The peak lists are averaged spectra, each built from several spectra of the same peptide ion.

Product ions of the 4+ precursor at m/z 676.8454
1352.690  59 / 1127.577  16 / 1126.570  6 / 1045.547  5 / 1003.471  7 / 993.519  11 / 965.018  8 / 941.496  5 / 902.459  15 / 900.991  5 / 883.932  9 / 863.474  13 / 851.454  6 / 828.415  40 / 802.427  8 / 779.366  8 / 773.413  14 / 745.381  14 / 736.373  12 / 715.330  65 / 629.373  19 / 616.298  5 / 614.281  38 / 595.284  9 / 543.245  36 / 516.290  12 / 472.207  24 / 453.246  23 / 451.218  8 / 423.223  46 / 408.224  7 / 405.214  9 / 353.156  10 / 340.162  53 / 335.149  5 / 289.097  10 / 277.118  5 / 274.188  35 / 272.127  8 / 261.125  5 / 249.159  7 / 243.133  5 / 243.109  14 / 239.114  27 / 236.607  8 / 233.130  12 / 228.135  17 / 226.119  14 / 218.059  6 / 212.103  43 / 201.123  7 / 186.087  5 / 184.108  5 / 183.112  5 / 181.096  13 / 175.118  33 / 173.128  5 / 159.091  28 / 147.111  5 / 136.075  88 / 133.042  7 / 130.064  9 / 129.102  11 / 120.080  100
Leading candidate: PNQLYC[Carbamidomethyl]GAVLVHPQWLLTAAHC[Carbamidomethyl]R
Confidence: secure
PTMs: carbamidomethylation on C6 and carbamidomethylation on C22; Elemental formula: C121H186N36O31S2; Intensity explained: 63%; Cleavages seen: 17 of 22; Residues the ladder does not order: P1-N2, Y5-C6, G7-A8, L10-V11, P13-Q14
Interpreted peaks:
1352.690  59 b12 / 1127.577  16 y9 / 1126.570  6 y19++ / 1045.547  5 ? / 1003.471  7 b9 / 993.519  11 ? / 965.018  8 y17++ / 941.496  5 y8 / 902.459  15 ? / 900.991  5 y15++ / 883.932  9 ? / 863.474  13 ? / 851.454  6 y14++ / 828.415  40 y7 / 802.427  8 ? / 779.366  8 ? / 773.413  14 ? / 745.381  14 y12++ / 736.373  12 y12-H2O++ / 715.330  65 y6 / 629.373  19 ? / 616.298  5 ? / 614.281  38 y5 / 595.284  9 ? / 543.245  36 y4 / 516.290  12 ? / 472.207  24 y3 / 453.246  23 b4 / 451.218  8 ? / 423.223  46 ? / 408.224  7 ? / 405.214  9 internal QLY / 353.156  10 ? / 340.162  53 b3 / 335.149  5 y2 / 289.097  10 internal C[Carbamidomethyl]GA / 277.118  5 ? / 274.188  35 ? / 272.127  8 y4++ / 261.125  5 ? / 249.159  7 ? / 243.133  5 ? / 243.109  14 internal NQ / 239.114  27 y6+++ / 236.607  8 y3++ / 233.130  12 ? / 228.135  17 internal GAV / 226.119  14 internal PQ / 218.059  6 internal C[Carbamidomethyl]G / 212.103  43 b2 / 201.123  7 ? / 186.087  5 ? / 184.108  5 a2 / 183.112  5 ? / 181.096  13 ? / 175.118  33 y1 / 173.128  5 ? / 159.091  28 W immonium / 147.111  5 ? / 136.075  88 Y immonium / 133.042  7 C(cam) immonium / 130.064  9 ? / 129.102  11 ? / 120.080  100 ?

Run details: Derived from Homo sapiens. Fragmentation used: HCD.